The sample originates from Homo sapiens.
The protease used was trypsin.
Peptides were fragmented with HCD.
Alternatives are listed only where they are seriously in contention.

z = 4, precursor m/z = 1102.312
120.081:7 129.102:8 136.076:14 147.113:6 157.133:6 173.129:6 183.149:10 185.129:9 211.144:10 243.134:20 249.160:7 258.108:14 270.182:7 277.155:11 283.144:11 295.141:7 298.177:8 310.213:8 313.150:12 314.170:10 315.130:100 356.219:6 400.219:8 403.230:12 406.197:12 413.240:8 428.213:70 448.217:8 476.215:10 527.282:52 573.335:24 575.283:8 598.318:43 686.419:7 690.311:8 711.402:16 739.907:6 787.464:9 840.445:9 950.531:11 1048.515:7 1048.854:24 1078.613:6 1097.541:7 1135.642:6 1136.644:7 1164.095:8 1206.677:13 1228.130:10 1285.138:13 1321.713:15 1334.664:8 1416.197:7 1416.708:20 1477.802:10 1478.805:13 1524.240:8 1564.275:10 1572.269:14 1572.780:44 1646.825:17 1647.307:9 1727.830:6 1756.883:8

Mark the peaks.
120.081 F immonium | 129.102 y1-H2O | 136.076 Y immonium | 147.113 y1 | 157.133 AL-CO internal | 185.129 AL internal | 243.134 LE internal | 249.160 IY-CO internal | 258.108 b2 | 270.182 VGI internal | 277.155 IY internal | 295.141 PSQ-H2O internal | 313.150 PSQ internal | 314.170 ALE internal | 315.130 b3 | 356.219 LEI internal | 400.219 a4 | 403.230 y4 | 406.197 EIY internal | 413.240 VALE internal | 428.213 b4 | 476.215 PSQY internal | 527.282 b5 | 573.335 y6 | 575.283 PSQYV internal | 598.318 b6 | 686.419 y7 | 690.311 PSQYVD internal | 711.402 b7 | 787.464 y8 | 840.445 b8 | 950.531 y9 | 1048.515 y29^3 | 1048.854 y29^3 isotope | 1078.613 y10 | 1097.541 y30^3 | 1135.642 y11 | 1136.644 y11 isotope | 1206.677 y12 | 1285.138 y24^2 | 1321.713 y13 | 1334.664 y25^2 | 1416.197 y26^2 | 1416.708 y39^3 | 1477.802 y15 | 1478.805 y15 isotope | 1572.269 y29^2 | 1572.780 y29^2 isotope

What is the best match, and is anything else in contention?
(+43.01)-DVGIVALEIYFPSQYVDQAELEKYDGVDAGKYTIGLGQAK
Match confidence: confident

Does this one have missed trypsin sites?
The count is 2, after K23 and K31.

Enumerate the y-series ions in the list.
y1, y4, y6, y7, y8, y9, y10, y11, y12, y13, y15, y24, y25, y26, y29, y30 and y39.